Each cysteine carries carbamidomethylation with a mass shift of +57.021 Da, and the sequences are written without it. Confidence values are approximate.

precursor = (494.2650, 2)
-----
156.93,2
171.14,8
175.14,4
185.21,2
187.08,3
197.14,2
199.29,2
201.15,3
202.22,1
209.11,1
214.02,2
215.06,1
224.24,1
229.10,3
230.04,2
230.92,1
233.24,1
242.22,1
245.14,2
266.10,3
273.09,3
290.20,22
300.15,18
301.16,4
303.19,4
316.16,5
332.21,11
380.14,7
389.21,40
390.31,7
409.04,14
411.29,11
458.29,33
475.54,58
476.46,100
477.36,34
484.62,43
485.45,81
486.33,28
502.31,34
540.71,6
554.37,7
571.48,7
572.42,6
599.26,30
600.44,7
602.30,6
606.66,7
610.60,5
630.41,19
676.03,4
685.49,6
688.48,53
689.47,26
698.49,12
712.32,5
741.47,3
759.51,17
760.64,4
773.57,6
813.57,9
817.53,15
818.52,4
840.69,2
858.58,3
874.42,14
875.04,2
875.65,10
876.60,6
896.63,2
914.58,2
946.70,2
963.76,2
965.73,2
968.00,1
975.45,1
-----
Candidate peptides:
* LGEWLVDR | 0.99
Modified residues: none
Monoisotopic mass: 986.5185 Da
Precursor mass error: -3.1 ppm
Matched intensity: 42%
Cleavages seen: 7 of 7
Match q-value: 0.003
Order not fixed by the main ion series: none
Assigned peaks: 175.14 [y1], 290.20 [y2], 389.21 [y3], 502.31 [y4], 688.48 [y5], 817.53 [y6], 874.42 [y7], 171.14 [b2], 300.15 [b3], 599.26 [b5], 698.49 [b6], 813.57 [b7], 273.09 [y2-NH3], 485.45 [prec-H2O++], 390.31 [y3 isotope], 600.44 [b5 isotope], 689.47 [y5 isotope], 818.52 [y6 isotope]

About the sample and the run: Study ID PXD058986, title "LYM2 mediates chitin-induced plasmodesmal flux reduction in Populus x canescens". The sample derives from Populus tremula x Populus alba. The study asks whether poplar LYM2 paralogs and PcLYM2-2 splice variants are made as proteins and bind chitin. Leaf protein extracts of soil-grown grey poplar were enriched on chitin magnetic beads, and the pull-downs were separated by SDS-PAGE, digested in-gel and analysed by LC-MS/MS; there is no control group. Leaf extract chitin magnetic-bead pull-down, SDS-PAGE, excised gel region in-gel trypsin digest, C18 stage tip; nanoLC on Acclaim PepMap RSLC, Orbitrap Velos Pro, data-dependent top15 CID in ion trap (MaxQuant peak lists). Recorded for this sample: strain: INRA 717-1B4; material: leaf; extract: chitin bead affinity pull-down, SDS-PAGE gel slice in-gel tryptic digest. The proteins underwent trypsin digestion. Measurements were performed with LTQ Orbitrap Velos as the instrument. MS2 resolution: low (0.5 m/z tolerance).